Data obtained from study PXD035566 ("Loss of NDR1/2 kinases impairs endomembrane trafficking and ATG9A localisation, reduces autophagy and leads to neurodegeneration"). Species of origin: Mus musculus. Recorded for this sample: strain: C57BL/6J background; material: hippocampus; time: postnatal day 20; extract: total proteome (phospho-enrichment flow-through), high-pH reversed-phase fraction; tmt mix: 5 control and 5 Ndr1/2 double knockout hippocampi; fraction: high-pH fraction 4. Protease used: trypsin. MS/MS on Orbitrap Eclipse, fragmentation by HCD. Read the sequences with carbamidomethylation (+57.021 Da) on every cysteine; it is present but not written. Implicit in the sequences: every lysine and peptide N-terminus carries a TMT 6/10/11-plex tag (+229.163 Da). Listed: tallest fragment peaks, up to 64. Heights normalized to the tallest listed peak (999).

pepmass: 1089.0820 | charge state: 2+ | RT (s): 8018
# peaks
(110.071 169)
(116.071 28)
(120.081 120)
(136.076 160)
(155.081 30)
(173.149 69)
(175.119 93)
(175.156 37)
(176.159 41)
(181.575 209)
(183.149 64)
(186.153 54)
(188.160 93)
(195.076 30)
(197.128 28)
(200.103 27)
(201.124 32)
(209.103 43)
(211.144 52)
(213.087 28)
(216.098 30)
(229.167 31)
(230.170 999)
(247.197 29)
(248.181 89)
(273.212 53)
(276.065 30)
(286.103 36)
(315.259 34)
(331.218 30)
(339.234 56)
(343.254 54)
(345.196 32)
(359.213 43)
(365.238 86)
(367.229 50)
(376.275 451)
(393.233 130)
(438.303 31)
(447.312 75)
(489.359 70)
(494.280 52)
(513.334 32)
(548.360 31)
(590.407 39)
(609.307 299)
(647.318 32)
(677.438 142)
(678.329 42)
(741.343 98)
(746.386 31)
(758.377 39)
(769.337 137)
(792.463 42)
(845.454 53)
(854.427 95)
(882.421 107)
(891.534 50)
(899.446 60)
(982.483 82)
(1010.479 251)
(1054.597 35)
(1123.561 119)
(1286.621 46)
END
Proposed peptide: YTDCLQLYVN[+0.9840]STLK
Match confidence: high, 99%
Calculated mass: 2176.1492 Da; Explained intensity: 61%; Bonds covered: 13 of 13; Protein's organism: Mus musculus; Stretches of unproven order: none
Fragment matches: immonium Y = 136.076, cleaved tag = 230.170, a1 = 365.238, y1 = 376.275, b1 = 393.233, y2 = 489.359, b2 = 494.280, y3 = 590.407, b3 = 609.307, y4 = 677.438, a4 = 741.343, b4 = 769.337, y5 = 792.463, a5 = 854.427, b5 = 882.421, y6 = 891.534, a6 = 982.483, b6 = 1010.479, y7 = 1054.597, b7 = 1123.561, b8 = 1286.621